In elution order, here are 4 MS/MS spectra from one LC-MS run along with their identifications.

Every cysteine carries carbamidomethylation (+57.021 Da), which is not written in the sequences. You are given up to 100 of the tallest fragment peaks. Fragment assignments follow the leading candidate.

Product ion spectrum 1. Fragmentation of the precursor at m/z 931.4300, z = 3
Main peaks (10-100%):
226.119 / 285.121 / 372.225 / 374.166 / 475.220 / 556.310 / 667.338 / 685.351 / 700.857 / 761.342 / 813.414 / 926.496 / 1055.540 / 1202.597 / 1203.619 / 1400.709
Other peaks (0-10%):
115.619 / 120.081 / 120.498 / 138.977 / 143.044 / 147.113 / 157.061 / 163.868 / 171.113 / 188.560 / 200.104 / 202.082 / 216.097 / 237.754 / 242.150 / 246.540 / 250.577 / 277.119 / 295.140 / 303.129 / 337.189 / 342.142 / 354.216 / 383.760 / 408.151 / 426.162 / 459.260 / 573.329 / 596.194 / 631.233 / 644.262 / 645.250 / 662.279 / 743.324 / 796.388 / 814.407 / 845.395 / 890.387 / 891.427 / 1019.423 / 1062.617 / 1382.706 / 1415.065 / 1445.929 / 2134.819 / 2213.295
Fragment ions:
m/z 120.081: immonium F
m/z 147.113: y1
m/z 157.061: b2-18
m/z 200.104: internal QA
m/z 202.082: internal SN
m/z 216.097: internal SQ
m/z 226.119: internal PQ
m/z 242.150: internal LQ
m/z 277.119: internal FE
m/z 285.121: b3-18
m/z 303.129: b3
m/z 354.216: y3-18
m/z 372.225: y3
m/z 374.166: b4
m/z 459.260: y4
m/z 475.220: internal PTFE
m/z 556.310: y5
m/z 644.262: b7-18
m/z 645.250: b7-17
m/z 662.279: b7
m/z 667.338: y6-18
m/z 685.351: y6
m/z 700.857: y12(2+)
m/z 743.324: b8-18
m/z 761.342: b8
m/z 796.388: y7-17
m/z 813.414: y7
m/z 890.387: b9
m/z 926.496: y8
m/z 1019.423: b10
m/z 1055.540: y9
m/z 1202.597: y10
m/z 1382.706: y12-18
m/z 1400.709: y12
Sequences that fit:
#1 SSQASSNVEEGSNNPTFELQEPSPQK at M+1, probability 85%
Mods: none | Bonds covered: 16 of 25 | Measured neutral mass: 2791.268 Da (M+1 peak)

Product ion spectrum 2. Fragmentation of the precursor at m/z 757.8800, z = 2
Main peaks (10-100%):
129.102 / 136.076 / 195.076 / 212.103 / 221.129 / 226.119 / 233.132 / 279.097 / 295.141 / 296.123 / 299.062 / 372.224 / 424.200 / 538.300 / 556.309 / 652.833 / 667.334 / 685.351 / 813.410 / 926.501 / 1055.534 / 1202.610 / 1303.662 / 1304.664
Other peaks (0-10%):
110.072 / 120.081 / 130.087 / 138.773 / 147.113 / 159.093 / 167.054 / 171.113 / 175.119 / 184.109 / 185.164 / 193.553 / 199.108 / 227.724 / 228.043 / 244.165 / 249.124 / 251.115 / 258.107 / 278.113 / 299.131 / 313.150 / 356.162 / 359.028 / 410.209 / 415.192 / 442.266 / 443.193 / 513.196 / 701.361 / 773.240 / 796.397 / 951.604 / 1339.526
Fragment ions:
m/z 120.081: immonium F
m/z 129.102: y1-18
m/z 130.087: y1-17
m/z 147.113: y1
m/z 171.113: internal PT-28
m/z 184.109: a2
m/z 195.076: b2-17
m/z 199.108: internal PT
m/z 212.103: b2
m/z 221.129: internal TF-28
m/z 226.119: internal PQ
m/z 249.124: internal TF
m/z 258.107: internal QE
m/z 295.141: b3-18
m/z 296.123: b3-17
m/z 313.150: b3
m/z 372.224: y3
m/z 443.193: b4-17
m/z 538.300: y5-18
m/z 556.309: y5
m/z 667.334: y6-18
m/z 685.351: y6
m/z 813.410: y7
m/z 926.501: y8
m/z 1055.534: y9
m/z 1202.610: y10
m/z 1303.662: y11
m/z 1304.664: y11+i
Sequences that fit:
#1 NPTFELQEPSPQK, probability 99%
Mods: none | Bonds covered: 9 of 12 | Measured neutral mass: 1513.745 Da

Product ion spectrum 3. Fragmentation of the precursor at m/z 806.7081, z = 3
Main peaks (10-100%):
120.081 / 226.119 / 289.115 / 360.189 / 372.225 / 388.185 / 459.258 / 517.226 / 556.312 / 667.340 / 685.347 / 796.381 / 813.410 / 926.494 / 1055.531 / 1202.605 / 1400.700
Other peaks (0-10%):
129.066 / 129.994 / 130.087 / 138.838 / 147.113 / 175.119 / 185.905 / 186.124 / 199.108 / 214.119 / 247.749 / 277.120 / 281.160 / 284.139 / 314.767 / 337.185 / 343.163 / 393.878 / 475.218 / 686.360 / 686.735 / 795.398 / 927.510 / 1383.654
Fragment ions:
m/z 120.081: immonium F
m/z 130.087: y1-17
m/z 147.113: y1
m/z 186.124: internal NV-28
m/z 199.108: internal PT
m/z 214.119: internal NV
m/z 226.119: internal PQ
m/z 277.120: internal FE
m/z 289.115: b3
m/z 343.163: internal NVE
m/z 360.189: a4
m/z 372.225: y3
m/z 388.185: b4
m/z 459.258: y4
m/z 475.218: internal PTFE
m/z 517.226: b5
m/z 556.312: y5
m/z 667.340: y6-18
m/z 685.347: y6
m/z 795.398: y7-18
m/z 796.381: y7-17
m/z 813.410: y7
m/z 926.494: y8
m/z 1055.531: y9
m/z 1202.605: y10
m/z 1400.700: y12
Sequences that fit:
#1 SSNVEEGSNNPTFELQEPSPQK, probability 99%
Mods: none | Bonds covered: 13 of 21 | Measured neutral mass: 2417.102 Da

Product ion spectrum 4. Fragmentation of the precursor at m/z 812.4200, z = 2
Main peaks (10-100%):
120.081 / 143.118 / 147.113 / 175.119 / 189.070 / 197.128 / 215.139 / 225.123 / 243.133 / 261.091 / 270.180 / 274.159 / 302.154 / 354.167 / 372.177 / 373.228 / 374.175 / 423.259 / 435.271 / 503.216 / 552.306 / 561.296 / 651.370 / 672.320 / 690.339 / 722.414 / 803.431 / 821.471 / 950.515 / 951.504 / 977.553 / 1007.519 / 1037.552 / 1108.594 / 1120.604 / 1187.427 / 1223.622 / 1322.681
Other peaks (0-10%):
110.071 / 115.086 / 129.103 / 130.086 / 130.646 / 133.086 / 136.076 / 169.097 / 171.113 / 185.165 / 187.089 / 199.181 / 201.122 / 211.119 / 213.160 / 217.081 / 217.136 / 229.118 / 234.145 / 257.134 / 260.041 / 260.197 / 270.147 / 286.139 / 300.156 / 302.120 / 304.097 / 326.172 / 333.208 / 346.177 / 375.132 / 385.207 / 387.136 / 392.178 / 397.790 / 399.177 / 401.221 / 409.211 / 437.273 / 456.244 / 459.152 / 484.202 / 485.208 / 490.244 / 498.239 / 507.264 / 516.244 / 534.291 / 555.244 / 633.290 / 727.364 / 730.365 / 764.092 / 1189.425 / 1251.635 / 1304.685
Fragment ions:
m/z 129.103: y1-18
m/z 130.086: y1-17
m/z 136.076: immonium Y
m/z 143.118: internal GI-28
m/z 147.113: y1
m/z 171.113: internal GI
m/z 185.165: internal IV-28
m/z 189.070: b2
m/z 201.122: internal EV-28
m/z 213.160: internal IV
m/z 217.081: internal SE
m/z 229.118: internal EV
m/z 260.197: y2
m/z 270.180: internal GIV
m/z 274.159: a3
m/z 286.139: internal VDA
m/z 300.156: internal EVA
m/z 302.154: b3
m/z 373.228: a4
m/z 385.207: internal GIVD
m/z 401.221: b4
m/z 423.259: y3
m/z 498.239: b5-18
m/z 516.244: b5
m/z 534.291: y4-18
m/z 552.306: y4
m/z 651.370: y5
m/z 722.414: y6
m/z 821.471: y7
m/z 950.515: y8
m/z 1037.552: y9
m/z 1108.594: y10
m/z 1223.622: y11
m/z 1304.685: y12-18
m/z 1322.681: y12
Sequences that fit:
#1 MGIVDASEVAVEYLK, probability 99%
Mods: none | Bonds covered: 13 of 14 | Measured neutral mass: 1622.825 Da

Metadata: Taxonomy: Homo sapiens. MS/MS fragmentation: HCD.